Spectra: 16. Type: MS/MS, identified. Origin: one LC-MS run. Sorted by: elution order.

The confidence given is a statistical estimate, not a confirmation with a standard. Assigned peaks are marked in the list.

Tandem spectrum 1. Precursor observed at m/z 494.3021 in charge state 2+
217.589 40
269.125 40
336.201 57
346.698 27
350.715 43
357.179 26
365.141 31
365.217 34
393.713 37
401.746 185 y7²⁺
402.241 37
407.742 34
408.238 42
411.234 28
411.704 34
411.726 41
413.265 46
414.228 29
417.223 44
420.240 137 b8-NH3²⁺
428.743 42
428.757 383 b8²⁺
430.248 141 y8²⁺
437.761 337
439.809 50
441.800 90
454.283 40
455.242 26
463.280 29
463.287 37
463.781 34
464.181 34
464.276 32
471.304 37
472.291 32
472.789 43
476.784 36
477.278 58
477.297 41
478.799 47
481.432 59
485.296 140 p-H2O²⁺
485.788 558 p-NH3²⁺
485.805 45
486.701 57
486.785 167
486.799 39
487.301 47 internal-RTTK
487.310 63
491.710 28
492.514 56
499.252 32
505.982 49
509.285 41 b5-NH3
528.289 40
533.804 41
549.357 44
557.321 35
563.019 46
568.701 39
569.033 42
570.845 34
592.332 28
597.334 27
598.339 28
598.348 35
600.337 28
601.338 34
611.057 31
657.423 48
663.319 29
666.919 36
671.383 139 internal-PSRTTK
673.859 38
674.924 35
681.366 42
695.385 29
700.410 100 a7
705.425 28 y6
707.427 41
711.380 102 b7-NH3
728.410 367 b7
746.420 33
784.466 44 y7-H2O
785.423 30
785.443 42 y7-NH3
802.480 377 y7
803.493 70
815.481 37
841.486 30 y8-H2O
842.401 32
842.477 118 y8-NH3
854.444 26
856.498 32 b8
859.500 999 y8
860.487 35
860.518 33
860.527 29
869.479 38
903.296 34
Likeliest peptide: KGPSRTTKL (98%)
Modifications: none
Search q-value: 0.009
Taxon: Mus musculus
Order not fixed by the main ion series: S4-T7

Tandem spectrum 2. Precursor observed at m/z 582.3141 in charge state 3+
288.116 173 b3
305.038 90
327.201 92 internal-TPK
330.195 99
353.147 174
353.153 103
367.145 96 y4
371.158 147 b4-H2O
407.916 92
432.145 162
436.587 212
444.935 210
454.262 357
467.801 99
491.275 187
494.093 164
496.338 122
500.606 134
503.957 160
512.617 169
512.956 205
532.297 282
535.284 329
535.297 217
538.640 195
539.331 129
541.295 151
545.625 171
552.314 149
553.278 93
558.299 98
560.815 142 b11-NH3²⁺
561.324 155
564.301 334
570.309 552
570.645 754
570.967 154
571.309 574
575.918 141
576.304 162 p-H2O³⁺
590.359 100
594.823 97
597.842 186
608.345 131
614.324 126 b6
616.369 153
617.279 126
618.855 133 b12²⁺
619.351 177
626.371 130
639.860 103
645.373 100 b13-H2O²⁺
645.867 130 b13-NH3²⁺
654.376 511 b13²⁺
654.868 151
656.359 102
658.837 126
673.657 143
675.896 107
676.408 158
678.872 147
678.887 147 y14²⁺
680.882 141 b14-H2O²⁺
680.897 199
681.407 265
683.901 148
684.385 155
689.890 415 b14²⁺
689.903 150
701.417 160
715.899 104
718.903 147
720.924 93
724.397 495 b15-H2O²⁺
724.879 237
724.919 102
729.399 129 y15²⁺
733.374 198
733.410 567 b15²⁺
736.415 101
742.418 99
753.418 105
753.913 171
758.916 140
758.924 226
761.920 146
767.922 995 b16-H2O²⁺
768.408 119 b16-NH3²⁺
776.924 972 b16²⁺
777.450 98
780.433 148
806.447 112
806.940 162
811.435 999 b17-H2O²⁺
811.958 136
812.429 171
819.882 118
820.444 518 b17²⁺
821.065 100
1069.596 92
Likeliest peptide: EGTTPKPKRAAVAASSSS (99%)
Modifications: none
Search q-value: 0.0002
Taxon: Mus musculus
Order not fixed by the main ion series: E1-T3, P5-K6, P7-V12

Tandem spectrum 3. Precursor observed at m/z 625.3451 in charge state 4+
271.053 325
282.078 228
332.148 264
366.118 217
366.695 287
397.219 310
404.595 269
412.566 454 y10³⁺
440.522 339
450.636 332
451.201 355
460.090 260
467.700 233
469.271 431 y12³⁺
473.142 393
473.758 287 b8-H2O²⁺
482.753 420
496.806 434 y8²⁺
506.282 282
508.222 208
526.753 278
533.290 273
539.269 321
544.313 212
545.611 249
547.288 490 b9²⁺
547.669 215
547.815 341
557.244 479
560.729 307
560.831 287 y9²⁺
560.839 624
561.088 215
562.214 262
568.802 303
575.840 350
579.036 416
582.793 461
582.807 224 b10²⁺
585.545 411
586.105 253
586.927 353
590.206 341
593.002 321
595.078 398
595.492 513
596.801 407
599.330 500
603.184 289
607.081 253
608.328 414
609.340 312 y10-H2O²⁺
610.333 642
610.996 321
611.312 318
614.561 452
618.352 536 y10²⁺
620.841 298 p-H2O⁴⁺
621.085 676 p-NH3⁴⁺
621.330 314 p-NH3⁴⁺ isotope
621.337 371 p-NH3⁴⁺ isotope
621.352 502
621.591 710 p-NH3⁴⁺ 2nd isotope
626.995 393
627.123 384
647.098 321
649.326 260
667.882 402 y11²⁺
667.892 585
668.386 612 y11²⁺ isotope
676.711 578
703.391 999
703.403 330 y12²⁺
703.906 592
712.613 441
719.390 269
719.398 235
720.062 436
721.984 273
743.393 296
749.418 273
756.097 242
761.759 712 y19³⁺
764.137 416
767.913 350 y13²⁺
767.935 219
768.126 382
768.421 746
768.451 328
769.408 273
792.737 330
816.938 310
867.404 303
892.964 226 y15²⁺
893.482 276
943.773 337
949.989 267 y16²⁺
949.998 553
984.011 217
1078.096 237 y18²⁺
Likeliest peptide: SQKKKNSYEAVDQAKYSRLVR (99%)
Modifications: none
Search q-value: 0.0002
Taxon: Mus musculus
Order not fixed by the main ion series: S1-Q2, S7-Y8, A14-R21

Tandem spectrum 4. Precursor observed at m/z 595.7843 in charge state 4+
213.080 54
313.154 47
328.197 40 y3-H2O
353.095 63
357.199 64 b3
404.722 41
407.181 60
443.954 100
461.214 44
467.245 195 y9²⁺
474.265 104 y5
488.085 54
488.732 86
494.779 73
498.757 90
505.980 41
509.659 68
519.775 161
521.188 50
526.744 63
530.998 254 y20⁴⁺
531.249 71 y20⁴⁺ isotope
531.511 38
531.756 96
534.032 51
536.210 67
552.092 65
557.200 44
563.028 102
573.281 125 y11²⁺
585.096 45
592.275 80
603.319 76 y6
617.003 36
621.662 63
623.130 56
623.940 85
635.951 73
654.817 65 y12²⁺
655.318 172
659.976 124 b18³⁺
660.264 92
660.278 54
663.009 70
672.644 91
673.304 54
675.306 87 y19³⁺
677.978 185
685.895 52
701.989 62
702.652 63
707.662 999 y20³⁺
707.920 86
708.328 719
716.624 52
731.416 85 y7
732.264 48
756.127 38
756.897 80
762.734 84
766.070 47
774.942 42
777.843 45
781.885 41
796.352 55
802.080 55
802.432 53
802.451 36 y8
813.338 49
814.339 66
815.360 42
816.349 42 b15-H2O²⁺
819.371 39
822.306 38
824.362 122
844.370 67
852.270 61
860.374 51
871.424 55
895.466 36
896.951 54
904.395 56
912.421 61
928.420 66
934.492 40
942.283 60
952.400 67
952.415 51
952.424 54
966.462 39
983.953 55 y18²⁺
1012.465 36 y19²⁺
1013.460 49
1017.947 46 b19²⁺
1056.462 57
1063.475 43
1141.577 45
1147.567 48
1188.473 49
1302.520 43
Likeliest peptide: MKPGGENSRDYPDMAKEAGQKA (99%)
Modifications: none
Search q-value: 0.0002
Taxon: Mus musculus
Order not fixed by the main ion series: M1-K2, G5-D10, P12-D13, Q20-A22

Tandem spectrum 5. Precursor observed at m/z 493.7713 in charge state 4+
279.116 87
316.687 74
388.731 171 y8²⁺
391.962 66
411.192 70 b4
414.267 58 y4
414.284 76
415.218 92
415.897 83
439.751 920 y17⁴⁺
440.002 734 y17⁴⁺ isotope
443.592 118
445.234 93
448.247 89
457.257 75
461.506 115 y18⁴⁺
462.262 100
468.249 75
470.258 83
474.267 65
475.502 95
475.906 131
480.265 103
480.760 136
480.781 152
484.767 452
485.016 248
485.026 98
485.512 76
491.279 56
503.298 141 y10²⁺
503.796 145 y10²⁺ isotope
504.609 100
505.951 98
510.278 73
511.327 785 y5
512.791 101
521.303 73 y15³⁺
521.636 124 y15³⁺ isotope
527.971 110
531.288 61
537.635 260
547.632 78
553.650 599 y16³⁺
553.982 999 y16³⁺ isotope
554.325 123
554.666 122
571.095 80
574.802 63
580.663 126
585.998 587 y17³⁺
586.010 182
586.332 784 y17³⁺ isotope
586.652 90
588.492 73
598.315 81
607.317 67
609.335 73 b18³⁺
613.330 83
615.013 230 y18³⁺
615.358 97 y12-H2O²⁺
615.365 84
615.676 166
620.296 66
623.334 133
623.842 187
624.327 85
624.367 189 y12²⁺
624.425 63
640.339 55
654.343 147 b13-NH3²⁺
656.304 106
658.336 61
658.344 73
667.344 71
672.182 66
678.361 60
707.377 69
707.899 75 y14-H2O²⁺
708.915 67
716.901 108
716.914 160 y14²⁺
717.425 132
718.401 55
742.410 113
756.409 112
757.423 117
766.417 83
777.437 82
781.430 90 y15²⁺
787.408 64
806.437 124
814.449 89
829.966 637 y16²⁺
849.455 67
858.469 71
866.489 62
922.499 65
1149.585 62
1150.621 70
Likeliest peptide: [Acetyl]-SSPPEGKLETKAGHPPAVK (99%)
Modifications: acetylation on the N-terminus
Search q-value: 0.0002
Taxon: Mus musculus
Order not fixed by the main ion series: G6-K7, L8-E9, T10-K11, A12-H14, P16-V18

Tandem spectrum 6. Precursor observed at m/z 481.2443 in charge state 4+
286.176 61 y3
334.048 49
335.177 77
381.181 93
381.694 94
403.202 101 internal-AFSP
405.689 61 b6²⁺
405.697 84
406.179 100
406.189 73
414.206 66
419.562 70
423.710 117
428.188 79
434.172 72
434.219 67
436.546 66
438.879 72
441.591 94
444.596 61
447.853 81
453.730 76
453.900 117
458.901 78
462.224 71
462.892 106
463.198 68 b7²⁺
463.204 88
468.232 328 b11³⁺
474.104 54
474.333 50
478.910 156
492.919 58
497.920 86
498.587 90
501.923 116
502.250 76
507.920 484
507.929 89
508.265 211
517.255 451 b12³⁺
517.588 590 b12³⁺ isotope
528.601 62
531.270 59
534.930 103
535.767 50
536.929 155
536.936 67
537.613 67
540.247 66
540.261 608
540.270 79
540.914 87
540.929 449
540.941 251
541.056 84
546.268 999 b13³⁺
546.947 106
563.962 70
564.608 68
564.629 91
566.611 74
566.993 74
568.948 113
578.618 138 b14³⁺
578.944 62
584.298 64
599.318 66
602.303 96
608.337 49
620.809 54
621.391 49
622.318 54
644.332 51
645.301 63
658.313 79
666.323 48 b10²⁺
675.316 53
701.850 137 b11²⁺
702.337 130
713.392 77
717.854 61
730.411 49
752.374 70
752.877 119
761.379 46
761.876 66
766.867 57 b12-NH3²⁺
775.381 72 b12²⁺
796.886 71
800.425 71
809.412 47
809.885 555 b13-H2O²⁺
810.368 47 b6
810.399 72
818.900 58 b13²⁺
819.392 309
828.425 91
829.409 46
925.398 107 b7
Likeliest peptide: DHRTYHDLRHAFSPVA (90%)
Modifications: none
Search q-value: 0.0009
Taxon: Mus musculus
Order not fixed by the main ion series: D1-H6, L8-H10, V15-A16

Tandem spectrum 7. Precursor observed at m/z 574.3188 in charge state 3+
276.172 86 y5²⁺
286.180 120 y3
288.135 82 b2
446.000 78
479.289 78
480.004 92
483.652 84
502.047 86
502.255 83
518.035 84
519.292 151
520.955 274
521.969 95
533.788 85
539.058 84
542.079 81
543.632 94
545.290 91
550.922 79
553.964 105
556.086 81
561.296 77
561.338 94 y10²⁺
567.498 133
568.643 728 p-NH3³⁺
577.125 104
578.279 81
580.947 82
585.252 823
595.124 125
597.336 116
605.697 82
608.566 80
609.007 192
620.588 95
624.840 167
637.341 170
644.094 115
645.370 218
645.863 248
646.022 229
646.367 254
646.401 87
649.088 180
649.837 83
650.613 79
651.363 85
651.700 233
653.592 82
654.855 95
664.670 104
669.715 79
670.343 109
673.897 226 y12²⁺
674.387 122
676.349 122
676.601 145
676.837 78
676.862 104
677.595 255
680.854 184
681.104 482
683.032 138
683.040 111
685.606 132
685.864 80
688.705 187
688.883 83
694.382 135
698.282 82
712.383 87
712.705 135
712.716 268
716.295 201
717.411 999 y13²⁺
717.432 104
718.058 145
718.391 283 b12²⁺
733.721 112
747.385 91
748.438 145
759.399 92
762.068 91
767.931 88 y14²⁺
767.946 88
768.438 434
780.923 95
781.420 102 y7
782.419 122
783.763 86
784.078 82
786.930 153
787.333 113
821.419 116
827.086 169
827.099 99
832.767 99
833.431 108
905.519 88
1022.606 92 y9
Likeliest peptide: WTSPQVIKETHKPLG (99%)
Modifications: none
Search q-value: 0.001
Taxon: Mus musculus
Order not fixed by the main ion series: P4-Q5, I7-K8, E9-T10, H11-K12, P13-G15

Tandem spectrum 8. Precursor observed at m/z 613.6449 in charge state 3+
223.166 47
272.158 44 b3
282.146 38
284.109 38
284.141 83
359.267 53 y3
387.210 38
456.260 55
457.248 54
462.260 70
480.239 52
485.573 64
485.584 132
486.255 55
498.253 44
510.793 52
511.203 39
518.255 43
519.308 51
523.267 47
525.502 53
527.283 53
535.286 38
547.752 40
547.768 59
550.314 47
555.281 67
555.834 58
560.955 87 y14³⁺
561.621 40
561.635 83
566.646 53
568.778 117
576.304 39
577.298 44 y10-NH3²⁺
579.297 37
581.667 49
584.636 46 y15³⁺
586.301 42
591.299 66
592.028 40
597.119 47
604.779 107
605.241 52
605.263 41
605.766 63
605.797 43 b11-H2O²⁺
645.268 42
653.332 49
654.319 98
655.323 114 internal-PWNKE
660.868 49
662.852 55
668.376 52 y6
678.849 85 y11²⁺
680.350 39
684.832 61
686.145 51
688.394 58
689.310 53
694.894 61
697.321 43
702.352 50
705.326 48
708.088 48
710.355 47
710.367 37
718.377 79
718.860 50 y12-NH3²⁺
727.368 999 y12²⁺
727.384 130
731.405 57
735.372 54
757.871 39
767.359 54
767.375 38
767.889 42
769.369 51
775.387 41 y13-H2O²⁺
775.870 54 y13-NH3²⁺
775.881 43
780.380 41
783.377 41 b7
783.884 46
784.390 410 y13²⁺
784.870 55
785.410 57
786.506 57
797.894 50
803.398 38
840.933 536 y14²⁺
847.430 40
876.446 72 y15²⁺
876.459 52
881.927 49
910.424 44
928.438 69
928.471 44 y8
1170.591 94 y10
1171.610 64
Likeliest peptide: SALNPWNKEMGDHLVK (99%)
Modifications: none
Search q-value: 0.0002
Taxon: Mus musculus
Order not fixed by the main ion series: E9-M10, G11-H13, L14-K16

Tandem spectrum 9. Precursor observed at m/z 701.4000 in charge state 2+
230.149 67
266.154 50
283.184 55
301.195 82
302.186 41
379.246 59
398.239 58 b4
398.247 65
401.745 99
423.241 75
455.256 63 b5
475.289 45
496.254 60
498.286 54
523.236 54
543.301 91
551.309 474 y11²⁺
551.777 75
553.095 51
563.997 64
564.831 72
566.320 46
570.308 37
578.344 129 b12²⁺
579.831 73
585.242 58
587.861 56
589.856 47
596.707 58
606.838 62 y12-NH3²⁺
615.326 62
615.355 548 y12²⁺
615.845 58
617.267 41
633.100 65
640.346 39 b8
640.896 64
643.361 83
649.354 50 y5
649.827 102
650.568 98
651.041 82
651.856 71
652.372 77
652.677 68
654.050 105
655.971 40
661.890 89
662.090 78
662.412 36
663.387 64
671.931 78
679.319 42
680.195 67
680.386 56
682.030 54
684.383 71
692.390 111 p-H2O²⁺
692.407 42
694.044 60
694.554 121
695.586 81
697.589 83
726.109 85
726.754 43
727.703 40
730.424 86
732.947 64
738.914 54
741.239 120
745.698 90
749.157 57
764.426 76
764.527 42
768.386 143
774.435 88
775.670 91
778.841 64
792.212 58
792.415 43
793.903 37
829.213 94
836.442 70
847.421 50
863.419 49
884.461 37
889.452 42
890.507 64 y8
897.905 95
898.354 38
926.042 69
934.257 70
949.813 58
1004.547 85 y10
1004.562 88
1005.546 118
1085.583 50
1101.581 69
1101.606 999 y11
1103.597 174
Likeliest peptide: ATKPGGGALVFREV (99%)
Modifications: none
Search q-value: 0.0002
Taxon: Mus musculus
Order not fixed by the main ion series: A1-T2, G7-A8, V10-R12, E13-V14

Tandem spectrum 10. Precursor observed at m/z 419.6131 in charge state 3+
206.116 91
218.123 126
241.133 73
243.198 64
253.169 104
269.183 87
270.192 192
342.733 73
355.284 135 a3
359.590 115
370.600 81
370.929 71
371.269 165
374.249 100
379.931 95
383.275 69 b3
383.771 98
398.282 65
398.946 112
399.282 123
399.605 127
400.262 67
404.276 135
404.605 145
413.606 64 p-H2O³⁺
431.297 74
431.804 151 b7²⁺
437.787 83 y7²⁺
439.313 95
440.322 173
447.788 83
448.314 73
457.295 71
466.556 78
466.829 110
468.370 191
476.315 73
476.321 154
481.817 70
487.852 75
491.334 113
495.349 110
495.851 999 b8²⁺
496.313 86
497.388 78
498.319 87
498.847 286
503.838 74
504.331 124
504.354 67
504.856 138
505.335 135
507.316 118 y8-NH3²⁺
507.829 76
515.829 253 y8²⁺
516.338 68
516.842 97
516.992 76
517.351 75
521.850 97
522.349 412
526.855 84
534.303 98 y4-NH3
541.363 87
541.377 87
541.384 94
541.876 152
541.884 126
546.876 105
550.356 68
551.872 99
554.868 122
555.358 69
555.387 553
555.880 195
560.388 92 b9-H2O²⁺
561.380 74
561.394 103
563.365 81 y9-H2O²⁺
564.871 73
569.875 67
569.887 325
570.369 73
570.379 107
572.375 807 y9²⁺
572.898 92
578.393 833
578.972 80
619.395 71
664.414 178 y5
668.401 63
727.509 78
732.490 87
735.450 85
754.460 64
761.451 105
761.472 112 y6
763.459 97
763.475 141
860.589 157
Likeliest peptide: IIRIPLRKFT (99%)
Modifications: none
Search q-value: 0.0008
Taxon: Mus musculus
Order not fixed by the main ion series: L6-R7, F9-T10

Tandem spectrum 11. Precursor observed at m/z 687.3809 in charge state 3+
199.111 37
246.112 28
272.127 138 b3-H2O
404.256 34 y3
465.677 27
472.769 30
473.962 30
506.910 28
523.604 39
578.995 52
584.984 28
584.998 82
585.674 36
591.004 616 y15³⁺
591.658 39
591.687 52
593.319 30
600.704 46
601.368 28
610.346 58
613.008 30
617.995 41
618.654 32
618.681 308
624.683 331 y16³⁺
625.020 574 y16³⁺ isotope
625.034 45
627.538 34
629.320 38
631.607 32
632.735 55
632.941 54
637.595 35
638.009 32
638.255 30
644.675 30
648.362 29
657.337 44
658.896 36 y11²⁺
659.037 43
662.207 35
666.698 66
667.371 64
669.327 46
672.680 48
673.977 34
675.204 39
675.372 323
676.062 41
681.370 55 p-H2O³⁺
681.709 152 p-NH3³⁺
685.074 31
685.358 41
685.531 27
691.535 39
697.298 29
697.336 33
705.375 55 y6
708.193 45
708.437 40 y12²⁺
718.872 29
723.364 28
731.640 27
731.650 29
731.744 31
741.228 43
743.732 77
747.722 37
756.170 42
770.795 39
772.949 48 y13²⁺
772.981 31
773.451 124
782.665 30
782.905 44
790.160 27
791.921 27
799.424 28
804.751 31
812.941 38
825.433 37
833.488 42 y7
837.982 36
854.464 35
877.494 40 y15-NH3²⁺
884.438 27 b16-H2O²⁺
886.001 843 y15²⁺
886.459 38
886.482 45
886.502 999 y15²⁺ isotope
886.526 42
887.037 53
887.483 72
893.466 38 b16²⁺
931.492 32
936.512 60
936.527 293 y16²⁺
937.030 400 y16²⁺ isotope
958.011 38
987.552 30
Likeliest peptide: STTPEEVLEKLKTEAEKK (99%)
Modifications: none
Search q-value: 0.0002
Order not fixed by the main ion series: S1-T2, P4-E5, L8-L11, T13-A15

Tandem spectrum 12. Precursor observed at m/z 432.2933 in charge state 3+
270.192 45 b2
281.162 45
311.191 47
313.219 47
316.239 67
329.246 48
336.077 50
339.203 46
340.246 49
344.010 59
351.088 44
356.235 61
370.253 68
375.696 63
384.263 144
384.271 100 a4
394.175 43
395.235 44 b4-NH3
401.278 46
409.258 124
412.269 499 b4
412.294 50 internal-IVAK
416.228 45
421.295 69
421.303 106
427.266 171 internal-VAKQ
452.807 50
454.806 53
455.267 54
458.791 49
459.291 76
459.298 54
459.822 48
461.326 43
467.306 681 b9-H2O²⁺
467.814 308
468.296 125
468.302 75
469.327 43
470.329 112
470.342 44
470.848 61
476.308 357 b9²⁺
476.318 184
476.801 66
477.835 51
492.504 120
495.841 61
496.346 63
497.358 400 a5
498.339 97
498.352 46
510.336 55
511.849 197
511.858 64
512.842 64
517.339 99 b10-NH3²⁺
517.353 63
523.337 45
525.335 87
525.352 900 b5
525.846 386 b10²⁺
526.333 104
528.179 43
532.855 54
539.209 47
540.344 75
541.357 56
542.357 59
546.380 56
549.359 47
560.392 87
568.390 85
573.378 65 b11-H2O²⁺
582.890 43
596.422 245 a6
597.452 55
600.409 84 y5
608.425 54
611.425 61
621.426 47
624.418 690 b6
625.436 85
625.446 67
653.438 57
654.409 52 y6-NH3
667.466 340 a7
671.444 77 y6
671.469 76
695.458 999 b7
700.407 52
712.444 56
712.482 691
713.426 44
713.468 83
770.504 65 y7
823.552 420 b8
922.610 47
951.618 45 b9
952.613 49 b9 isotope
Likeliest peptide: RLAAIVAKQVLL (99%)
Modifications: none
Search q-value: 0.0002
Order not fixed by the main ion series: R1-L2

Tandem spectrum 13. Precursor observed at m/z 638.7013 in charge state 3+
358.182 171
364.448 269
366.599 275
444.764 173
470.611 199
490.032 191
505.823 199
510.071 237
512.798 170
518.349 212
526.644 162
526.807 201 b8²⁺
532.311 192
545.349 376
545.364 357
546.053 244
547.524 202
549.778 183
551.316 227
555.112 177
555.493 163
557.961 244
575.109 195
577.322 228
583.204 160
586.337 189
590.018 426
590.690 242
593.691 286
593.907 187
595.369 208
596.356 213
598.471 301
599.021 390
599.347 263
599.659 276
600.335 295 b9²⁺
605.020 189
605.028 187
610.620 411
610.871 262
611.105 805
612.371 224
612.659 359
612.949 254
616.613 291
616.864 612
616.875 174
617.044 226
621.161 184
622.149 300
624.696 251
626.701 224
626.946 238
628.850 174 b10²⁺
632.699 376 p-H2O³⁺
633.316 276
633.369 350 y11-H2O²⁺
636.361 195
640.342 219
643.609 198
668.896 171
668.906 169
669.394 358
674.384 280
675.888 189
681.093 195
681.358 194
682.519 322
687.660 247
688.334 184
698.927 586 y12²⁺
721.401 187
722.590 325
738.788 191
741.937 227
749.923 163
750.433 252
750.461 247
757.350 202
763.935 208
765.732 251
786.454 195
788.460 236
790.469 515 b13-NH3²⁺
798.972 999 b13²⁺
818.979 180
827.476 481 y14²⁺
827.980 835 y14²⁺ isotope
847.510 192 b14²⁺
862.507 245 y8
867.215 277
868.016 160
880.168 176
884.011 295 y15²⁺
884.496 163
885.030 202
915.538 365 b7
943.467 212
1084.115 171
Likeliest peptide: FLEQLRKHFGIKVPTT (99%)
Modifications: none
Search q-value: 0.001
Taxon: Mus musculus
Order not fixed by the main ion series: E3-Q4, L5-K7, I11-V13

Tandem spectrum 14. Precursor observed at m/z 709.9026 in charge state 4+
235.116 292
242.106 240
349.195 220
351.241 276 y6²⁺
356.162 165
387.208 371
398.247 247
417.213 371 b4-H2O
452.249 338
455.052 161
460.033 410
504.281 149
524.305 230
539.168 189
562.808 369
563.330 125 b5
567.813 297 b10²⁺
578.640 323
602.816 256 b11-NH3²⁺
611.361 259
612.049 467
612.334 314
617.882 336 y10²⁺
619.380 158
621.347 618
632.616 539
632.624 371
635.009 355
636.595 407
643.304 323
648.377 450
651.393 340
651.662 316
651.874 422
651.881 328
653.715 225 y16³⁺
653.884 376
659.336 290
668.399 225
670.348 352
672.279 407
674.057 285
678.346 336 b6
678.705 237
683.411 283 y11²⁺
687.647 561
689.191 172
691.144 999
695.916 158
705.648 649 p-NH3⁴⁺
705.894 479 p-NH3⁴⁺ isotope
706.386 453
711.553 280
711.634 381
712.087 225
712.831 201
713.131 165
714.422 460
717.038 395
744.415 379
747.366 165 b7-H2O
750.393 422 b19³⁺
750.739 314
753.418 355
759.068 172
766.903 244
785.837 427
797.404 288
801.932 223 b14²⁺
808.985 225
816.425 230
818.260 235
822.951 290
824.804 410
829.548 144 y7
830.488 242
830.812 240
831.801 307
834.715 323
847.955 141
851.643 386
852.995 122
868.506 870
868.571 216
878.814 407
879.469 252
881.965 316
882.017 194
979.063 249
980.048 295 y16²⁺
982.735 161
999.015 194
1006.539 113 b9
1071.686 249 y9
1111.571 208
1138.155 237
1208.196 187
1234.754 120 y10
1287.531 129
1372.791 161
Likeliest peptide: SFISKDSIQKSLHMYLEKLKQKKG (90%)
Modifications: none
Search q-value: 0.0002
Taxon: Mus musculus
Order not fixed by the main ion series: S1-K5, S7-I8, S11-H13, L16-E17, K20-G24

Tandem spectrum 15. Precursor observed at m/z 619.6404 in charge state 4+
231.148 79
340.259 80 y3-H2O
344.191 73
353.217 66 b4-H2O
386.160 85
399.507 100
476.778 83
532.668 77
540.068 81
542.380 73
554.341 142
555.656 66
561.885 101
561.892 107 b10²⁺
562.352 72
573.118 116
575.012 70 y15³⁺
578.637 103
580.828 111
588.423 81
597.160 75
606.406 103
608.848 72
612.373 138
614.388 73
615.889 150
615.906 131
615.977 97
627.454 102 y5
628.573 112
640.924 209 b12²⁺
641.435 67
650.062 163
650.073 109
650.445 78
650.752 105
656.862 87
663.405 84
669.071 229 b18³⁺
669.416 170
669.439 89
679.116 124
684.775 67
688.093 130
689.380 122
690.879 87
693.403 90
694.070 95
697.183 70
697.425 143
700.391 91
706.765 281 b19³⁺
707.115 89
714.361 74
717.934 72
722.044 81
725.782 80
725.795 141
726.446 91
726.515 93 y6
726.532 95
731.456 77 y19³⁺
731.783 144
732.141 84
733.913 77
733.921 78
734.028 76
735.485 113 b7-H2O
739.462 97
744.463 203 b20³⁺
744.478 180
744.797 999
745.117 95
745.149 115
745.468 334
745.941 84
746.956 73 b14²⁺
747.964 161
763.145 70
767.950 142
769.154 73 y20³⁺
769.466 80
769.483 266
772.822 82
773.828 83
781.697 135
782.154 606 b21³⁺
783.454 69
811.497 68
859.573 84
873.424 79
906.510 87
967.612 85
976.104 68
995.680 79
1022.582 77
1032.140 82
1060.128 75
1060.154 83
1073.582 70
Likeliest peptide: GLLSILRKLKSAPDQEVRILLL (99%)
Modifications: none
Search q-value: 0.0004
Taxon: Mus musculus
Order not fixed by the main ion series: G1-L2, S4-R7, K8-K10, S11-A12, P13-D14, Q15-E16

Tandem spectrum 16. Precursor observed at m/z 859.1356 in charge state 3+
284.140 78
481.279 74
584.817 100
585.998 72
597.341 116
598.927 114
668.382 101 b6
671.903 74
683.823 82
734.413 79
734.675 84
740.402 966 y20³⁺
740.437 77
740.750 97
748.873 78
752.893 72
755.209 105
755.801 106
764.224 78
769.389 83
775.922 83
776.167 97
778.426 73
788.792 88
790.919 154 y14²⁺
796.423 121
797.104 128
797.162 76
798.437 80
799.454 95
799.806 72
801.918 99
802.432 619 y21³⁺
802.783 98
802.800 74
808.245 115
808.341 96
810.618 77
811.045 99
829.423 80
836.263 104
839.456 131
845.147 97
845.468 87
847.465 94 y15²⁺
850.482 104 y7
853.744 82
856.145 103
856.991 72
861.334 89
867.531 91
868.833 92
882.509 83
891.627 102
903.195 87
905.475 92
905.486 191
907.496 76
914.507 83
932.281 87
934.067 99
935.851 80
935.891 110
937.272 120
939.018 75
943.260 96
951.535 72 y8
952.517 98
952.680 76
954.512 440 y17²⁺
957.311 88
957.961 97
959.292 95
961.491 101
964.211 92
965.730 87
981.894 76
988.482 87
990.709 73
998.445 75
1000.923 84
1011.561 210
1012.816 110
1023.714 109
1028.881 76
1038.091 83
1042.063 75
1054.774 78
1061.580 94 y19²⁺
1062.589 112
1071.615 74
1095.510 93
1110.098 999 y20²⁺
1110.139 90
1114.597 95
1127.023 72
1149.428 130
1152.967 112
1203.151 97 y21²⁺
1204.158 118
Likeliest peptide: AVWPTLVDINSLDSLTEAYKLRA (90%)
Modifications: none
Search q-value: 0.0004
Order not fixed by the main ion series: A1-V2, T5-L6, V7-D8, N10-L15, E17-A23

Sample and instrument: Organism(s): Mus musculus. The study builds a DIA-MS peptidomics workflow for mouse plasma, using organ-derived peptides to make empirical spectral libraries. Peptide extracts from plasma and eleven organs were acquired by DDA and DIA, used to build libraries, and then applied to plasma DIA data. Data were acquired on peptides that had not been treated with a protease. Tandem mass spectra were obtained on timsTOF HT.